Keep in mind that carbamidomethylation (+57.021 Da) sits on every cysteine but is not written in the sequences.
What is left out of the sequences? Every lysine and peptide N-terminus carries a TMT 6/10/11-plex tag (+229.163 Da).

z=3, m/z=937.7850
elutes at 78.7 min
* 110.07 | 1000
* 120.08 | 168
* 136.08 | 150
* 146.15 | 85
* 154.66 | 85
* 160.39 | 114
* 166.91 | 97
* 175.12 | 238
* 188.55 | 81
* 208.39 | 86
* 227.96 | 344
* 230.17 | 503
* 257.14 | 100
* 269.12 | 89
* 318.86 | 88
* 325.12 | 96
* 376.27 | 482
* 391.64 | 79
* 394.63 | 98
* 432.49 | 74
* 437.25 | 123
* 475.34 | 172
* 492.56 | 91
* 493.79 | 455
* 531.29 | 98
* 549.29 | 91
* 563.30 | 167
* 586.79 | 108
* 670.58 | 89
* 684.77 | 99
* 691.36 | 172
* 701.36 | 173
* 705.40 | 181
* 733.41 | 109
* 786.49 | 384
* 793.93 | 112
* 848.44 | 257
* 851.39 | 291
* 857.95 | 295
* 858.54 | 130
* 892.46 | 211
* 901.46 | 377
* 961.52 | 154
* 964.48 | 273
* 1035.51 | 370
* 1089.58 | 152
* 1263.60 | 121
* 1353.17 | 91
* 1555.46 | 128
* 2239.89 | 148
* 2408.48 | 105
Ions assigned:
175.12,y1 +R
531.29,y4 +NIE
1263.60,y11
563.30,b3 +FAD
691.36,b4 +Q
851.39,b5 +C
964.48,b6 +L
1035.51,b7 +A
586.79,b8^2+ +H
257.14,y4-H2O^2+
110.07,H immonium
120.08,F immonium
230.17,tag ion
Peptide candidates:
* FADQCLAHFQTTALCATDNIER, probability 0.90
Modified residues: only the fixed ones | Molecular formula: C117[13C]4H188N33[15N]O39S2 | Intensity explained: 37% | Bonds covered: 9 of 21 | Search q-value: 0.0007 | Species: Drosophila melanogaster

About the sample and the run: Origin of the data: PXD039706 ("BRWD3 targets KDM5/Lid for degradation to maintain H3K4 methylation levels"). Sample: Drosophila melanogaster. Recorded for this sample: material: embryos; time: 18-24 h after egg laying; extract: anti-HA immunoprecipitation; mixed conditions: BRWD3-HA IP and Oregon-R control IP, 3 replicates each. Proteolysis: trypsin. MS instrument: Orbitrap Fusion | fragmentation: HCD.